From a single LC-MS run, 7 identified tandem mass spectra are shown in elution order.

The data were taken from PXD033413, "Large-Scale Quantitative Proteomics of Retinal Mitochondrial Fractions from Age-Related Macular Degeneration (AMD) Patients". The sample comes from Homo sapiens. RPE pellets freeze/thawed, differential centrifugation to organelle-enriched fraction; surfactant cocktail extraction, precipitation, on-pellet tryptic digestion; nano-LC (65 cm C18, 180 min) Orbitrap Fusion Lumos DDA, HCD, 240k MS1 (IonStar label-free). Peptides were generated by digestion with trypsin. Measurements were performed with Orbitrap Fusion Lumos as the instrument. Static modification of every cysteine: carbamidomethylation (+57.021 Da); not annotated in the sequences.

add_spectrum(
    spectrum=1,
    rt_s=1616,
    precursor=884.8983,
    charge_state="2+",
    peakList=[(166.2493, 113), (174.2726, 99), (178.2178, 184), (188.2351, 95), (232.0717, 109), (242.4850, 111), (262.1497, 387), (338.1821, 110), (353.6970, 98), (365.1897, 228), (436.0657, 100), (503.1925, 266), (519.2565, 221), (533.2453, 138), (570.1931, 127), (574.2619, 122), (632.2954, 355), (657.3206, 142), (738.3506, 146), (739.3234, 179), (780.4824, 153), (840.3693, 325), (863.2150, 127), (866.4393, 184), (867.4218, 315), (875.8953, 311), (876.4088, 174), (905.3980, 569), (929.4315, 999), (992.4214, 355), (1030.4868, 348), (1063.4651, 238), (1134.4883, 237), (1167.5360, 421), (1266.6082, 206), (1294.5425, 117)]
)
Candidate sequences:
1. ACDGVVHTPAEPTGDSR, probability 90%
Molecular formula: C71H113N23O28S
Taxon: Homo sapiens
Peak assignments: 232.0717 b2, 262.1497 y2, 338.1821 internal VHT, 503.1925 b5, 632.2954 y6, 739.3234 b7, 840.3693 b8, 875.8953 p-H2O^2, 929.4315 y9, 1030.4868 y10, 1167.5360 y11, 1266.6082 y12

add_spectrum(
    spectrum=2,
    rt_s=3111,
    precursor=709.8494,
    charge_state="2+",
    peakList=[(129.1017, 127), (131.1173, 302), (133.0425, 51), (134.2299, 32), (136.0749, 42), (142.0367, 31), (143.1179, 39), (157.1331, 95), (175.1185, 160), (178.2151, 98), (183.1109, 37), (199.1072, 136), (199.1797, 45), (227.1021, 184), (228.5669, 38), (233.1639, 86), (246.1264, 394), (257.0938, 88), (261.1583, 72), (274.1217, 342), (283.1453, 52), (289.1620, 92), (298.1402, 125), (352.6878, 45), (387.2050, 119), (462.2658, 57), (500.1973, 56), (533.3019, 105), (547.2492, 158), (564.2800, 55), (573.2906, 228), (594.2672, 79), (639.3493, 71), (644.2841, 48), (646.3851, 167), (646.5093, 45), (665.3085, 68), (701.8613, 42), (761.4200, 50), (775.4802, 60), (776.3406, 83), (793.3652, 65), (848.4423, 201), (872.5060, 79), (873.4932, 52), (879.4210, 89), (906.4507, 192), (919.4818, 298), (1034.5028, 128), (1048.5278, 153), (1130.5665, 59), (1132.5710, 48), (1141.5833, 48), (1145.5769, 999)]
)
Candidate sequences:
1. LCPEASDIATSVR, probability 99%
Molecular formula: C58H99N17O22S
Taxon: Homo sapiens
Peak assignments: 133.0425 imm(C(cam)), 175.1185 y1, 199.1072 internal PE-CO, 227.1021 internal PE, 246.1264 a2, 274.1217 b2, 298.1402 internal PEA, 462.2658 y4, 500.1973 internal PEASD, 533.3019 y5, 564.2800 y11-H2O^2, 573.2906 y11^2, 646.3851 y6, 761.4200 y7, 848.4423 y8, 919.4818 y9, 1048.5278 y10, 1145.5769 y11

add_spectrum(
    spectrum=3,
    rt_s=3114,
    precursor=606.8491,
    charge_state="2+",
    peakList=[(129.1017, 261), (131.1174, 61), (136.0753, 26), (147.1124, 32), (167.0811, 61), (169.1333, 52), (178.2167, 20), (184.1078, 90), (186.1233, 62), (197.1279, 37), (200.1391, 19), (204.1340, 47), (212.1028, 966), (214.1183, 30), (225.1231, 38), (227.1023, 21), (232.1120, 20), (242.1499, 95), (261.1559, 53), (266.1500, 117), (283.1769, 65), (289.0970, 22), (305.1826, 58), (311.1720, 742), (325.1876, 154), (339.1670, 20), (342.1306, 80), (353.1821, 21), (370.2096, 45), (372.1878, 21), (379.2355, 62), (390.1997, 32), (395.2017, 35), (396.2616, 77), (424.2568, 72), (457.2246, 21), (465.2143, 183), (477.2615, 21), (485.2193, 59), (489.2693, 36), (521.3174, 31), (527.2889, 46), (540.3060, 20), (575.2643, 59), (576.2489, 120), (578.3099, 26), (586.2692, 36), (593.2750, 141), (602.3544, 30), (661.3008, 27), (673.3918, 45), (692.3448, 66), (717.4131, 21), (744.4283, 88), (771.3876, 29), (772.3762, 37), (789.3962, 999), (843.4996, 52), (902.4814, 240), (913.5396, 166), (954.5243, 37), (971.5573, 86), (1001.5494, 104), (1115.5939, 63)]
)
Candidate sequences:
1. LQQVAALVENK, probability 90%
Molecular formula: C53H93N15O17
Taxon: Homo sapiens
Peak assignments: 129.1017 y1-H2O, 147.1124 y1, 225.1231 b2-NH3, 242.1499 b2, 261.1559 y2, 353.1821 b3-NH3, 370.2096 b3, 372.1878 y3-H2O, 390.1997 y3, 489.2693 y4, 602.3544 y5, 673.3918 y6, 744.4283 y7, 843.4996 y8, 954.5243 y9-NH3, 971.5573 y9

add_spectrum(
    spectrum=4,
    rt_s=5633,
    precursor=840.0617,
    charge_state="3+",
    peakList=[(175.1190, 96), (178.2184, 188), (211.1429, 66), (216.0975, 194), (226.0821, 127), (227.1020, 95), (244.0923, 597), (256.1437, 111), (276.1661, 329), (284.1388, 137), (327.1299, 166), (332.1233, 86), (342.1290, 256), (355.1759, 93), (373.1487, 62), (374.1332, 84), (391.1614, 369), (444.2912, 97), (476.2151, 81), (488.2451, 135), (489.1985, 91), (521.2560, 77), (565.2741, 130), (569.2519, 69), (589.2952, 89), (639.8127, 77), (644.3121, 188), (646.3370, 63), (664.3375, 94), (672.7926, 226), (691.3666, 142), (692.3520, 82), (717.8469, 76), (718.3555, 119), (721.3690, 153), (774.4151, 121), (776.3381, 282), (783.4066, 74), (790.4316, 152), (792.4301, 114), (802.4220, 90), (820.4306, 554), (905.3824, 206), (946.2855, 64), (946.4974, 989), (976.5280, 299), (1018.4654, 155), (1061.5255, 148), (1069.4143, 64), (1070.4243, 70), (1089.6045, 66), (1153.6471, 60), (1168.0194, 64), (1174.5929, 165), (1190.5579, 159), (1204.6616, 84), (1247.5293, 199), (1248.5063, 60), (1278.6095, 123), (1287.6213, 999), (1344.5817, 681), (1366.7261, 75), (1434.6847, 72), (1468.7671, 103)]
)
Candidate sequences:
1. EGAHGLVGVPWAPGGDLEGCAPDTR, probability 99%
Molecular formula: C108H164N32O36S
Taxon: Homo sapiens
Peak assignments: 175.1190 y1, 276.1661 y2, 327.1299 internal PGGD, 355.1759 internal PWA, 488.2451 y4, 565.2741 b6, 569.2519 internal PGGDLE, 646.3370 b7-H2O, 664.3375 b7, 672.7926 y13^2, 721.3690 b8, 776.3381 y7, 792.4301 a9, 802.4220 b9-H2O, 820.4306 b9, 905.3824 y8, 1018.4654 y9, 1174.5929 b12, 1247.5293 y12, 1344.5817 y13
Probable co-eluting peptide: NEFPEDPEFEAVVR, 2+, precursor 839.39. Ions: 244.0923 b2, 391.1614 b3, 444.2912 y4, 946.4974 y8, 1061.5255 y9, 1287.6213 y11, 1434.6847 y12

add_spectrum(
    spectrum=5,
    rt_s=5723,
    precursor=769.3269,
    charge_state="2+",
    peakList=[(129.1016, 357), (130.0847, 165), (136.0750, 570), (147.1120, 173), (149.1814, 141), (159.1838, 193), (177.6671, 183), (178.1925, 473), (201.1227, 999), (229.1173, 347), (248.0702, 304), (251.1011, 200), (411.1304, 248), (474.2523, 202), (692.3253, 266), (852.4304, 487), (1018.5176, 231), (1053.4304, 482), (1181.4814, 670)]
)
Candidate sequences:
1. DLQGAMDDLDADMK, probability 90%
Molecular formula: C61H100N16O26S2
Taxon: Homo sapiens
Peak assignments: 129.1016 y1-H2O, 130.0847 y1-NH3, 147.1120 y1, 201.1227 a2, 229.1173 b2, 692.3253 y6, 1181.4814 y11

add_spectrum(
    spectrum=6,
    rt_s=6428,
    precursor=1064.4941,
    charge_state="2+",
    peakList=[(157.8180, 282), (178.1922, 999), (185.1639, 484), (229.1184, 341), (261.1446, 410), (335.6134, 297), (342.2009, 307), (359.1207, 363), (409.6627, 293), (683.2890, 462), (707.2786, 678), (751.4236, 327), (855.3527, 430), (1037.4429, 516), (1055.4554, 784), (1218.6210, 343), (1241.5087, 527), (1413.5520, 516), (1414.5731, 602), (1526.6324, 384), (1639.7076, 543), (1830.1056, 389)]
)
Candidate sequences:
1. SVHCQAGDTVGEGDLLVELE, probability 90%
Molecular formula: C88H142N24O35S
Taxon: Homo sapiens
Peak assignments: 261.1446 y2, 342.2009 internal DLL, 683.2890 b6, 707.2786 b14^2, 855.3527 b8, 1037.4429 b10-H2O, 1055.4554 b10, 1241.5087 b12, 1413.5520 b14, 1526.6324 b15, 1639.7076 b16

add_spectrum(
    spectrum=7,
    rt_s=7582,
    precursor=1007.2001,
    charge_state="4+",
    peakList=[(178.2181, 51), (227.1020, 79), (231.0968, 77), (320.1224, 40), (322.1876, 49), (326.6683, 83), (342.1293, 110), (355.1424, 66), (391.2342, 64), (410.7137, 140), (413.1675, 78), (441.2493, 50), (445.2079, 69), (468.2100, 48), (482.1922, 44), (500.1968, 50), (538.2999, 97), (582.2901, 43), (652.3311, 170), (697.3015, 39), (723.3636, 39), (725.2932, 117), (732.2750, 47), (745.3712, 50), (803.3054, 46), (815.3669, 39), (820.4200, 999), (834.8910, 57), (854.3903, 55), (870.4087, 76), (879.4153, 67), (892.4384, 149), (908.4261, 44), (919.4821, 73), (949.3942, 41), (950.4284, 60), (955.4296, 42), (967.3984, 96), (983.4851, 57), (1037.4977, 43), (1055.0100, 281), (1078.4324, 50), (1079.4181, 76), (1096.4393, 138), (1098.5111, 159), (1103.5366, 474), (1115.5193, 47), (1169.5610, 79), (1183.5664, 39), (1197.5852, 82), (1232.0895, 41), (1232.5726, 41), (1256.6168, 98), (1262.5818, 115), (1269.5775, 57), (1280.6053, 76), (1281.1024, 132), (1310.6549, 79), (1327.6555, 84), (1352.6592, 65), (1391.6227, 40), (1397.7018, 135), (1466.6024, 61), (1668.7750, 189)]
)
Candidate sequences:
1. TEFCNPAFEPESGPPCPPPVFPEDASYSVPAPWHGR, probability 90%
Molecular formula: C183H253N45O55S2
Taxon: Homo sapiens
Peak assignments: 227.1020 internal EP, 231.0968 b2, 326.6683 y5^2, 342.1293 internal PED, 355.1424 internal PPC, 391.2342 internal PPPV, 410.7137 y7^2, 413.1675 internal PEDA, 441.2493 internal PPVF, 445.2079 internal PAFE, 468.2100 internal PESGP, 500.1968 internal PEDAS, 538.2999 internal PPPVF, 652.3311 y5, 723.3636 y6, 803.3054 b7-NH3, 820.4200 y7, 834.8910 y15^2, 908.4261 y16^2, 919.4821 y8, 949.3942 b8-H2O, 967.3984 b8, 1055.0100 y19^2, 1078.4324 b9-H2O, 1079.4181 b9-NH3, 1096.4393 b9, 1103.5366 y20^2, 1232.0895 y22^2, 1256.6168 y11, 1280.6053 y23^2, 1281.1024 y23^2 iso1, 1327.6555 y12, 1466.6024 b13, 1668.7750 y15